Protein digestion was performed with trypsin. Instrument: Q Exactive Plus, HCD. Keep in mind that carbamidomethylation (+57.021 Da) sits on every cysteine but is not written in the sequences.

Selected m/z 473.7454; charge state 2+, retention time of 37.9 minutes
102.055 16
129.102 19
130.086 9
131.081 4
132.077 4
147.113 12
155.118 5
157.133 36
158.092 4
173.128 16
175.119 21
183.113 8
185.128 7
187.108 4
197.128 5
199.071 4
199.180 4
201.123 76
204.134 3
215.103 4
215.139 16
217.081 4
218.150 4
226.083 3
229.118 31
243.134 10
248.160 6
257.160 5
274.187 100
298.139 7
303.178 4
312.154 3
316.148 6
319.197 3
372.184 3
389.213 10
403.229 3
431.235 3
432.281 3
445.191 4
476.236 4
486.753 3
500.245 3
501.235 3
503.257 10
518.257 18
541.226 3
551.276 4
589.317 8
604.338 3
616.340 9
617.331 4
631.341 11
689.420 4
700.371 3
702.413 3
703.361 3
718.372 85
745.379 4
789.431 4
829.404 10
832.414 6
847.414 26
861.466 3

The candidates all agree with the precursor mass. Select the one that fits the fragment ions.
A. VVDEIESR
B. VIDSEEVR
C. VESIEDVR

Option C.

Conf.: confident, 99%
What each peak is: [(274.187, "y2"), (718.372, "y6"), (201.123, "a2"), (229.118, "b2"), (847.414, "y7"), (175.119, "y1"), (518.257, "y4"), (102.055, "imm. E"), (215.139, "int IE-CO"), (631.341, "y5"), (243.134, "int IE"), (389.213, "y3"), (829.404, "y7-H2O"), (298.139, "b3-H2O"), (316.148, "b3"), (257.160, "y2-NH3"), (217.081, "int ES"), (187.108, "int DV-CO"), (158.092, "y1-NH3"), (445.191, "int SIED"), (199.071, "int ES-H2O"), (215.103, "int DV"), (372.184, "y3-NH3"), (500.245, "y4-H2O"), (501.235, "y4-NH3")]